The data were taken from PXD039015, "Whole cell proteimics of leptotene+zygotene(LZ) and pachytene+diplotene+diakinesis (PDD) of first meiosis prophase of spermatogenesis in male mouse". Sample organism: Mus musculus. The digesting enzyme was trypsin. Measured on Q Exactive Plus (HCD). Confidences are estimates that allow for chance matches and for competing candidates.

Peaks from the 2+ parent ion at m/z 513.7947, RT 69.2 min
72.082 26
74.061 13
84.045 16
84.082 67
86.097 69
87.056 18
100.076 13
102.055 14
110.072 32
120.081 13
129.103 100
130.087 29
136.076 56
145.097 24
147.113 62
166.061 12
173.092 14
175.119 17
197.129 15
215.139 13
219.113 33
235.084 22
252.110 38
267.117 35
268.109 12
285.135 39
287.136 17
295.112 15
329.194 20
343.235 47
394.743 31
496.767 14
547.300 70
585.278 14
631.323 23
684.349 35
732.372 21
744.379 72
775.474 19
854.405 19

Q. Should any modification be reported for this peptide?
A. No, nothing to report.

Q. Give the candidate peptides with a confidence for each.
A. NHGYLVPVK (99%)

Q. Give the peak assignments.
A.
72.082  Imm-V
84.082  Imm-K-NH3
86.097  Imm-L/I
87.056  a1+
110.072  Imm-H
129.103  y1-H2O+
130.087  y1-NH3+
136.076  Imm-Y
147.113  y1+
235.084  b2-NH3+
252.110  b2+
343.235  y3+
585.278  b5+
684.349  b6+
775.474  y7+

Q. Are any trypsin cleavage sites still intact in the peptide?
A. The peptide contains none.

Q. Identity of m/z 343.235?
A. The ion at m/z 343.235 is y3+, corresponding to the last 3 residues (PVK), charge 1+.

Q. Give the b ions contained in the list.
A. b2, b5 and b6.